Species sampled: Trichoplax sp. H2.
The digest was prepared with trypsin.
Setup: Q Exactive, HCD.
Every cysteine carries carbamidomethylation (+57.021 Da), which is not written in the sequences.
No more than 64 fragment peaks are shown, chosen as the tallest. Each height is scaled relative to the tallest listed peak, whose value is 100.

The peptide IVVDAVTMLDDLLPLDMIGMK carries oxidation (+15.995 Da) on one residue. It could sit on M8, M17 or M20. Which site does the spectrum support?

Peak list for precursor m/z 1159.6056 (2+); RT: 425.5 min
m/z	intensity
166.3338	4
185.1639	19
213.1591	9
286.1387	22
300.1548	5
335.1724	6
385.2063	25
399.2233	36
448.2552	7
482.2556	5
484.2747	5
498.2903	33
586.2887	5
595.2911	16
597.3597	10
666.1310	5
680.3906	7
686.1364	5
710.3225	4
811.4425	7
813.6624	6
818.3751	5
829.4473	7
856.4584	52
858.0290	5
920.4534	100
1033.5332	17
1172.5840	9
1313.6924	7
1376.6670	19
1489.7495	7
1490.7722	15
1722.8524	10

The site is M17, that is, IVVDAVTMLDDLLPLDM[+15.9949]IGMK. Putting the modification on M17 matches y3 at 335.1724 and y4 at 448.2552; putting it on M20 does not. With the modification on M17 there is a fit to y8 at 920.4534, y9 at 1033.5332 and y12 at 1376.6670; with it on M8 there is not.

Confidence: 99%
Peak labels:
- a2, 185.16
- b2, 213.16
- internal-VDA, 286.14
- y3, 335.17
- internal-VVDA, 385.21
- y4, 448.26
- b5, 498.29
- internal-PLDM[+15.9949]I, 586.29
- y5, 595.29
- b6, 597.36
- b7-H2O, 680.39
- y6, 710.32
- b8-H2O, 811.44
- b8, 829.45
- y8-CH4SO, 856.46
- y8, 920.45
- y9, 1033.53
- b11, 1172.58
- y12, 1376.67
- y13, 1489.75